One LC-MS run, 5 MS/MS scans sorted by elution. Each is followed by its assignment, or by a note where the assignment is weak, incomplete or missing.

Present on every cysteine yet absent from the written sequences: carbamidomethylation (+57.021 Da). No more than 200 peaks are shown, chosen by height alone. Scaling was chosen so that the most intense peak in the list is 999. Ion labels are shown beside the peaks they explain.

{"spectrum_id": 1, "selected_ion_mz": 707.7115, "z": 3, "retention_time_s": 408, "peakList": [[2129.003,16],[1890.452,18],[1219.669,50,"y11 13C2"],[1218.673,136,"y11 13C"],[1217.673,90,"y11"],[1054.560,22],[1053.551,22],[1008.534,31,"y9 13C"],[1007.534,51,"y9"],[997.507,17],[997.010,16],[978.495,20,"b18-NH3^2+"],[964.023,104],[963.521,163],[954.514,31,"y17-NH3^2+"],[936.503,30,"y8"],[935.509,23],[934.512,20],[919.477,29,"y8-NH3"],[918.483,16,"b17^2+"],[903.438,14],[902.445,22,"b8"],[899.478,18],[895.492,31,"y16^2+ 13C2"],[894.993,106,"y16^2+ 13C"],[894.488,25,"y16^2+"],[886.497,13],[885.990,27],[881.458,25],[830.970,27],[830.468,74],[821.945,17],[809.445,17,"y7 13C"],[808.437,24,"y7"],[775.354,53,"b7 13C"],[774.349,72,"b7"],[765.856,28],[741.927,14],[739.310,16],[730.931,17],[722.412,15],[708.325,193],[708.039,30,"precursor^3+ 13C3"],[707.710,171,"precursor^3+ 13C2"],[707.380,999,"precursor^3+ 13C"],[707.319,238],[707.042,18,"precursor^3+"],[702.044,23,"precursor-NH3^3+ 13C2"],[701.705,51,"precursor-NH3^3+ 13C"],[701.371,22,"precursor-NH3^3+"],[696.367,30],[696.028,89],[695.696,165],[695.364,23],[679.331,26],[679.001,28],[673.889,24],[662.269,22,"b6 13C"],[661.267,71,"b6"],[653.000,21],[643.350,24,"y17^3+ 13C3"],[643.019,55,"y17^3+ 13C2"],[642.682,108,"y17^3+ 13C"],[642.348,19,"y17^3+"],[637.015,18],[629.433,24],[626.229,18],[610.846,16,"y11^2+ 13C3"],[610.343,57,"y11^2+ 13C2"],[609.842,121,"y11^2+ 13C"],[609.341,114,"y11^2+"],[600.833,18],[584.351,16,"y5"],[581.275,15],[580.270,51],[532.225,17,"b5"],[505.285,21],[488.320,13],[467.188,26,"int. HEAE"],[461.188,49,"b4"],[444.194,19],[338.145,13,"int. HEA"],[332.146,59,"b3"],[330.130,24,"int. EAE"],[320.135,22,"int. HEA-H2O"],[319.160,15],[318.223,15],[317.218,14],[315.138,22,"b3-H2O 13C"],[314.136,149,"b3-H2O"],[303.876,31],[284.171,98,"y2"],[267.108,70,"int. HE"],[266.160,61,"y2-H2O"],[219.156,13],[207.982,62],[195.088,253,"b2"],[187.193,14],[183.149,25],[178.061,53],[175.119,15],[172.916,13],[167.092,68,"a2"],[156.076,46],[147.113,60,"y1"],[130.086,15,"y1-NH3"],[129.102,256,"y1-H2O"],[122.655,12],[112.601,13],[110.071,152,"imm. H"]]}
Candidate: GHHEAEIKPLAQSHATKHK with an M+2 precursor
Confidence: low
Runners-up: GHHEAELKPLAQSHATKHK with an M+2 precursor (low)

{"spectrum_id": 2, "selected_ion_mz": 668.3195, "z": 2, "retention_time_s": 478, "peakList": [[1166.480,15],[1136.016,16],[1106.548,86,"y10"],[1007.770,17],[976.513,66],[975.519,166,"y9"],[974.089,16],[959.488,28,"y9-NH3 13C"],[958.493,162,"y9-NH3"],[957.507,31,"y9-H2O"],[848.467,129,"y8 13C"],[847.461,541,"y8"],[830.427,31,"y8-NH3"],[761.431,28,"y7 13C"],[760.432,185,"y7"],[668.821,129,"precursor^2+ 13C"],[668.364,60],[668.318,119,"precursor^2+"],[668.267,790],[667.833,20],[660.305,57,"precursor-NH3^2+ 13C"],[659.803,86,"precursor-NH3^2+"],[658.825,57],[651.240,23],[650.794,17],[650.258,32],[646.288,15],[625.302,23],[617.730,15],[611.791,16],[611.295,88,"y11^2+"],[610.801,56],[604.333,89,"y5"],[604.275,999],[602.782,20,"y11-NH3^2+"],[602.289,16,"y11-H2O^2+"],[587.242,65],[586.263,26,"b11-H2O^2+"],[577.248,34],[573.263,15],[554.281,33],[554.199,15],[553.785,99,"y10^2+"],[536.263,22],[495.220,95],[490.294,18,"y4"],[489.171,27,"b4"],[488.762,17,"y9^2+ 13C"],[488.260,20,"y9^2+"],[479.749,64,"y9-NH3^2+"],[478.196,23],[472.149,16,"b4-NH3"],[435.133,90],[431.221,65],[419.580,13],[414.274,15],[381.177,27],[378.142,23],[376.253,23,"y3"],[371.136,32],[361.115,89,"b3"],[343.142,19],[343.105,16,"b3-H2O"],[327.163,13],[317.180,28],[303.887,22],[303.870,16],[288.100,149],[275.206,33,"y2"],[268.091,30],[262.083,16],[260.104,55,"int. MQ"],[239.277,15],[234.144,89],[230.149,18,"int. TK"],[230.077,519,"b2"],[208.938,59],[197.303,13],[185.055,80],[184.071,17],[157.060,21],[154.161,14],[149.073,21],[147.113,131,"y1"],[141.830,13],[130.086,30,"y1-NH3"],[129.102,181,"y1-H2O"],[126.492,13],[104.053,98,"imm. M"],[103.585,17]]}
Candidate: NN[Deamidated]MQSGVNNTKK
Confidence: low
Runners-up: N[Deamidated]NMQSGVNNTKK (low)
Protein: NADH dehydrogenase [ubiquinone] iron-sulfur protein 4, mitochondrial (NDUFS4, O43181) | Position in protein: 85-96

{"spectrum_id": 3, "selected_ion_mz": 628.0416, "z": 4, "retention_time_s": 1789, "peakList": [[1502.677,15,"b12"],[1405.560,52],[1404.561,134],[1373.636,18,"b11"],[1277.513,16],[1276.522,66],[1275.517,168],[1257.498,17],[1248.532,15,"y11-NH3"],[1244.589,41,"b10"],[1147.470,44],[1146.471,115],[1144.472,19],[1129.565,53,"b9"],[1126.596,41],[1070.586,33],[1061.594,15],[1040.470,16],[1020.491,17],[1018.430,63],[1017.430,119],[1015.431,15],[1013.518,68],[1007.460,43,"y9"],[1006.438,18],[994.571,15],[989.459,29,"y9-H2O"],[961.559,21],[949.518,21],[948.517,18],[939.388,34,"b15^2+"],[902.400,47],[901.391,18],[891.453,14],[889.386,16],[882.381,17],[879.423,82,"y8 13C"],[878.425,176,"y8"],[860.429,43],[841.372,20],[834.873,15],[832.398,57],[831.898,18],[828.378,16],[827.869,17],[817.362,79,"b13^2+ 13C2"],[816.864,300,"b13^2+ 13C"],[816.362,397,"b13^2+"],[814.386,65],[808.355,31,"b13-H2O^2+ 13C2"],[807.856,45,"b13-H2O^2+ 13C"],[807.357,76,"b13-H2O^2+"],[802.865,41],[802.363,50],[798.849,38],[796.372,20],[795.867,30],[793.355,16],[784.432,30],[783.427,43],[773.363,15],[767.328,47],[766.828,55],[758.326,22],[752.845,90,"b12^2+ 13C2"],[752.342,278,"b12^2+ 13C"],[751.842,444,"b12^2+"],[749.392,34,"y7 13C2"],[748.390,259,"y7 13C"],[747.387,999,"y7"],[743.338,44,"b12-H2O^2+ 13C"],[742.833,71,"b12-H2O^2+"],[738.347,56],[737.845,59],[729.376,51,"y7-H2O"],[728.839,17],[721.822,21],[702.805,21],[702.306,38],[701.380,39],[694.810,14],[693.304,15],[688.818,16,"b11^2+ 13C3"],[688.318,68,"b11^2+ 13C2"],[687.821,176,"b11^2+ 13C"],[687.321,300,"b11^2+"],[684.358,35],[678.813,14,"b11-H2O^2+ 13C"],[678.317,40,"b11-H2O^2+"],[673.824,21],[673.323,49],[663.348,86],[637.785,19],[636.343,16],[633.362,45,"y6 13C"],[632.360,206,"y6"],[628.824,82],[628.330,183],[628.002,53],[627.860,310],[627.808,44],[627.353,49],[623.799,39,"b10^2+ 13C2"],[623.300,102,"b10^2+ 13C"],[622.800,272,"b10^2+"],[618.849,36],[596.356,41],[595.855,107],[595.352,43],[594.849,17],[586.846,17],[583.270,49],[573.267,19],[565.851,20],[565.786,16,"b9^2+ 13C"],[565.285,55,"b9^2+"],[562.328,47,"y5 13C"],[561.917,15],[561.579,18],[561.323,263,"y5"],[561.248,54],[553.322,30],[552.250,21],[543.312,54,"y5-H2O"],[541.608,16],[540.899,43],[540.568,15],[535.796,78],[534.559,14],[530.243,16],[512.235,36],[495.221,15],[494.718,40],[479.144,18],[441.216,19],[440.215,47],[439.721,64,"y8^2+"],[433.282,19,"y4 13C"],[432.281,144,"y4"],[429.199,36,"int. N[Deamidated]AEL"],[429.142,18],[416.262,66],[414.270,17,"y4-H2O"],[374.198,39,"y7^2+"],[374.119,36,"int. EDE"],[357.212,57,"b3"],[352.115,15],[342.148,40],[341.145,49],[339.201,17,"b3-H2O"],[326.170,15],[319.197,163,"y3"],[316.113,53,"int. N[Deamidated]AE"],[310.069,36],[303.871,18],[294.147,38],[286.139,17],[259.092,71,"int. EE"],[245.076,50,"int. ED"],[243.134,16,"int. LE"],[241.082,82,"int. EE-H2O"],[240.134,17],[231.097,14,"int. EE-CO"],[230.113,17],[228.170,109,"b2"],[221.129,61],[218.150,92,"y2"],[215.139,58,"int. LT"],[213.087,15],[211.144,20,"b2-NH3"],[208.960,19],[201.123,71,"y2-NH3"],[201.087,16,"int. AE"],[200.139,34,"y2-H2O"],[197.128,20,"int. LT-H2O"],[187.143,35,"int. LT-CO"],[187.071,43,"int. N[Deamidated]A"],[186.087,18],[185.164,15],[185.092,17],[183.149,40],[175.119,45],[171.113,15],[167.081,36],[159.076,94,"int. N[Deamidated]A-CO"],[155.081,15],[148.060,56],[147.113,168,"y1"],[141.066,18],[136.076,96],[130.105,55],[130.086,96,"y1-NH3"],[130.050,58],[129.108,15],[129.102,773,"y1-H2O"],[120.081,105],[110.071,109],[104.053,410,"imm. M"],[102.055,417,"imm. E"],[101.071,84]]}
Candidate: VKEMNERLEDEEEMN[Deamidated]AELTAK
Confidence: very high
Molecular formula: C102H169N27O42S2 | Calculated mass: 2508.1360 Da | Matched intensity: 63% | Bonds covered: 14 of 20 | Residues the ladder does not order: V1-K2, M4-E9

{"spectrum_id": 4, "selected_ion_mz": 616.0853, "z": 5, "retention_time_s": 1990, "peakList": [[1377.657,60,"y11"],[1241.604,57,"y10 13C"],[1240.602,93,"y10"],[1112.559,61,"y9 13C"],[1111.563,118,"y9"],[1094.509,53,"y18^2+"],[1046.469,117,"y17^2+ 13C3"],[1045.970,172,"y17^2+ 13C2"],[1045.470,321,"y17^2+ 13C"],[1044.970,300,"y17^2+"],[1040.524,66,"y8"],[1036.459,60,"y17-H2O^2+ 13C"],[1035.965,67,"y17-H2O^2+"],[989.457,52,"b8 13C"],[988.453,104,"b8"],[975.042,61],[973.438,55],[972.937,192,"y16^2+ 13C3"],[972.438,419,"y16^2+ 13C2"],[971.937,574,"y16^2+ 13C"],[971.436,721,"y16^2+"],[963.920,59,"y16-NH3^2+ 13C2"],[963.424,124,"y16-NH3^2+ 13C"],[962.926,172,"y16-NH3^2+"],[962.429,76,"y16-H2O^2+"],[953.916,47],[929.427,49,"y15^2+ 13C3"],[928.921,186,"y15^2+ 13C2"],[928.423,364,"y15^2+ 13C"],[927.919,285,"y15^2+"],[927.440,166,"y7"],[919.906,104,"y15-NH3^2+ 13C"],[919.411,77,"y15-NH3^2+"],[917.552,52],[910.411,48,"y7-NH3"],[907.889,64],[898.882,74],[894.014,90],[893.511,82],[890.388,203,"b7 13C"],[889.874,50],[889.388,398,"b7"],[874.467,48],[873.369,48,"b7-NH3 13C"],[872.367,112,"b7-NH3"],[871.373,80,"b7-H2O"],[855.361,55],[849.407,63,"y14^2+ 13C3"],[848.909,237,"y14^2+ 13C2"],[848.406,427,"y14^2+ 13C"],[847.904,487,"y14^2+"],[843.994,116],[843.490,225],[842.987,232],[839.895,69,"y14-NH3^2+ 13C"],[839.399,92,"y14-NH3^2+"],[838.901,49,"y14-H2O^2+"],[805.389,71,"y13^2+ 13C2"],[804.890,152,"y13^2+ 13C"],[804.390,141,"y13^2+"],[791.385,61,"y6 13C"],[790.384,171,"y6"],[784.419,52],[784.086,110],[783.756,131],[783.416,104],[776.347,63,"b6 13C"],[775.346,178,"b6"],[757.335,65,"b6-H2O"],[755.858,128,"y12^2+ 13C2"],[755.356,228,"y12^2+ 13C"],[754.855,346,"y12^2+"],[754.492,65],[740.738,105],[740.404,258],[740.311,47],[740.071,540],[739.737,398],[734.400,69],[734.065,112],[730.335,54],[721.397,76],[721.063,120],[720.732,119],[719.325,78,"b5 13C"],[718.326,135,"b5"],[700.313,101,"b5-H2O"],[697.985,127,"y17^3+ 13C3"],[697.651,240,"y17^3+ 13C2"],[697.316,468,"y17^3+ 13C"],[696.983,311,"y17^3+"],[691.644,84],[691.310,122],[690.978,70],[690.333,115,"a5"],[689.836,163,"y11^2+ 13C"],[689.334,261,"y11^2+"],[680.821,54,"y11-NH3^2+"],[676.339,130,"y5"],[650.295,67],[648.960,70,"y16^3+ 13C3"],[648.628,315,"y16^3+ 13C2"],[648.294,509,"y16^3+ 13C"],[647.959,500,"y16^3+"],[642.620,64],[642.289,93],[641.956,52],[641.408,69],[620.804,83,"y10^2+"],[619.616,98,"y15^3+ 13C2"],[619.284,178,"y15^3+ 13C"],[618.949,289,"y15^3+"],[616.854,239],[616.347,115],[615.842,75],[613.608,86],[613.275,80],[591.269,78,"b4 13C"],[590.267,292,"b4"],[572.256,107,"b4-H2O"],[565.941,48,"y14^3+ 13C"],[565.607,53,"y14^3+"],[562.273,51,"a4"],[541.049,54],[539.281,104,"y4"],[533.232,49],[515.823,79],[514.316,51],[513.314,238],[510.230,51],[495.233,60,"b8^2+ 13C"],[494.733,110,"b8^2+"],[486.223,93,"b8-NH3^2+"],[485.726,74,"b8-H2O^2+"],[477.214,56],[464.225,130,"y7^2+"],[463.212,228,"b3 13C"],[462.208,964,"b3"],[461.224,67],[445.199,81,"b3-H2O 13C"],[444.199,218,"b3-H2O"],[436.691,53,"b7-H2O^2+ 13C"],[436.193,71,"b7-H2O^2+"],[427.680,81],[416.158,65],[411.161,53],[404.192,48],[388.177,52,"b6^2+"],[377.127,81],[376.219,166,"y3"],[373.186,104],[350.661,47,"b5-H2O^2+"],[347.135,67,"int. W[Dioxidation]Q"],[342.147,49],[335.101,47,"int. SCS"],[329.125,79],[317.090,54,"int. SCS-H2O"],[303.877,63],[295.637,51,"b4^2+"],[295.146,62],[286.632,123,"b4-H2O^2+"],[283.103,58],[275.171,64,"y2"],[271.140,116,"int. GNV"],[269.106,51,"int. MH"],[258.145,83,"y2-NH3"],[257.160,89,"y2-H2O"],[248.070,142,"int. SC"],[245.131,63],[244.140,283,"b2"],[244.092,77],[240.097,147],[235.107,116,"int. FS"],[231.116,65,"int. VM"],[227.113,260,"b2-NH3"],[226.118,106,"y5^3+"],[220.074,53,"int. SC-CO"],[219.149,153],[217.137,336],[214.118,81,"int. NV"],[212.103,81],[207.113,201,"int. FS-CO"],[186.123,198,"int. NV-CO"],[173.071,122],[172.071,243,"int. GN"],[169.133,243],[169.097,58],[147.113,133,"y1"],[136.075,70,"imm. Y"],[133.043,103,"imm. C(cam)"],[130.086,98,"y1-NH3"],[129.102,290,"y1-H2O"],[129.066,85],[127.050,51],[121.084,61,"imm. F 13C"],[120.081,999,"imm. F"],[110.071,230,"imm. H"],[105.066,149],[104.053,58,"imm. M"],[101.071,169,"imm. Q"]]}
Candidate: SRW[Dioxidation]QQGNVFSCSVMHEALHNHYTQK
Confidence: high
Molecular formula: C131H194N42O41S2 | Calculated mass: 3075.3828 Da | Matched intensity: 73% | Bonds covered: 23 of 24 | Residues the ladder does not order: S1-R2

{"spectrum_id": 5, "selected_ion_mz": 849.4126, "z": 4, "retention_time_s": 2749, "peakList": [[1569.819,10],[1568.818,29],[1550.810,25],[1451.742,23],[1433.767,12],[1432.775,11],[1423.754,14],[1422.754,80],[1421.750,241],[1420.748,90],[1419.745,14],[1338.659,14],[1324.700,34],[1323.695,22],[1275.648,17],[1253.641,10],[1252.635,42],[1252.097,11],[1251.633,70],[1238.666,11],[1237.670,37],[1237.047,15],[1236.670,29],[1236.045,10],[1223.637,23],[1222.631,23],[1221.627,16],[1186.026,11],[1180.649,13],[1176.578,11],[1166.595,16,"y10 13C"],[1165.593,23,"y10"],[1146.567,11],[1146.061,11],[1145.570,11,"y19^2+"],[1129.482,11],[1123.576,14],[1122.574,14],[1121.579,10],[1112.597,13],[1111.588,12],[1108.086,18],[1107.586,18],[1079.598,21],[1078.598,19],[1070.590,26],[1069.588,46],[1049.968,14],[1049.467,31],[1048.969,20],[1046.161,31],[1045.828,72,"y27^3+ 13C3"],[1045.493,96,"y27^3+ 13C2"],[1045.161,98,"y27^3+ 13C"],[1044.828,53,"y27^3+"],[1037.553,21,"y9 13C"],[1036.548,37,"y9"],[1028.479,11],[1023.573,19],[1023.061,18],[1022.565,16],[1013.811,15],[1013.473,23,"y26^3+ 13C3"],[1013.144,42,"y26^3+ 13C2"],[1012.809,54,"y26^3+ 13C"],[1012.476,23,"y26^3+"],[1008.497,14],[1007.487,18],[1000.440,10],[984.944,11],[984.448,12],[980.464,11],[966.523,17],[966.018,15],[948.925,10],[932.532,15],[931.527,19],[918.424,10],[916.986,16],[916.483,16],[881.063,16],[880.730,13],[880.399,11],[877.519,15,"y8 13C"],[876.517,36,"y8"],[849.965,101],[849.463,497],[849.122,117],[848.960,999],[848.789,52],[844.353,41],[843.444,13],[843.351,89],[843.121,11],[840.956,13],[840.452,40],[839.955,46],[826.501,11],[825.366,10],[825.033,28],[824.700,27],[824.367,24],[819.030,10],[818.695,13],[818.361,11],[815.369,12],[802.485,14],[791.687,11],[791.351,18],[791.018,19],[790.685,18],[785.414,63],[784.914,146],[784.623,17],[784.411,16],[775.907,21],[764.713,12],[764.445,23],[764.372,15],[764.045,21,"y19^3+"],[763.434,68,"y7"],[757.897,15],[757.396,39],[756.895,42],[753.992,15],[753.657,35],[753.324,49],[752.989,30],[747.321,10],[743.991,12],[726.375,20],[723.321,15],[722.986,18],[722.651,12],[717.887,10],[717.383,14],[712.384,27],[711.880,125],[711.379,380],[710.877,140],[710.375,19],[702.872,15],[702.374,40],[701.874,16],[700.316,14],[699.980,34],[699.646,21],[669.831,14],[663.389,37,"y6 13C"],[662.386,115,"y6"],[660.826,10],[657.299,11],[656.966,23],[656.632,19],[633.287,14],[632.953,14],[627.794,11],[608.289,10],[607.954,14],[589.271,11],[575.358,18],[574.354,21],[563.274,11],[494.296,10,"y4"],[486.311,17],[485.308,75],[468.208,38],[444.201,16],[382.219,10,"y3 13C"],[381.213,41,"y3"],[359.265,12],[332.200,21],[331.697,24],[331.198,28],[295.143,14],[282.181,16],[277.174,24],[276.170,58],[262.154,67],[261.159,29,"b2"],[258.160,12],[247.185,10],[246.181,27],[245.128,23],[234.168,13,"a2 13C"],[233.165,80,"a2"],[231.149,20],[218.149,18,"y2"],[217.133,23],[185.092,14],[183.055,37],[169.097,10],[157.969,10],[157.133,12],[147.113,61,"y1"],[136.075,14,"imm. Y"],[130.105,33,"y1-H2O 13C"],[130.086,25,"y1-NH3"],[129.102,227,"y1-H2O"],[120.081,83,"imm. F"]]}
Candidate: LFPPSADYPDLRKHNNCMAECLTPAIYAK with an M+2 precursor
Confidence: high
Molecular formula: C150H230N40O44S3 | Calculated mass: 3391.6152 Da | Matched intensity: 20% | Bonds covered: 12 of 28 | Protein: Creatine kinase S-type, mitochondrial (CKMT2, P17540) | Position in protein: 47-75 | Residues the ladder does not order: L1-F2, P4-D10, L11-A19, P24-A25

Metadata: The sample comes from Homo sapiens. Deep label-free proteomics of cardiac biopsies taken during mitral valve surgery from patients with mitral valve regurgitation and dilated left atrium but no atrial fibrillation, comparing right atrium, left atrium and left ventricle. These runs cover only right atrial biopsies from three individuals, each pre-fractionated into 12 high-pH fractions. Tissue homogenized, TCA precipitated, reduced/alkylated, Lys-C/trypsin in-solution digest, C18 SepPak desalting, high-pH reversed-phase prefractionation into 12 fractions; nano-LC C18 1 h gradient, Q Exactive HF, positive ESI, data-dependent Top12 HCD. Conditions of this sample: material: right atrium biopsy; clinical group: mitral valve regurgitation; fraction: 5. The protein sample was treated with trypsin for digestion. Fragmentation mode: HCD.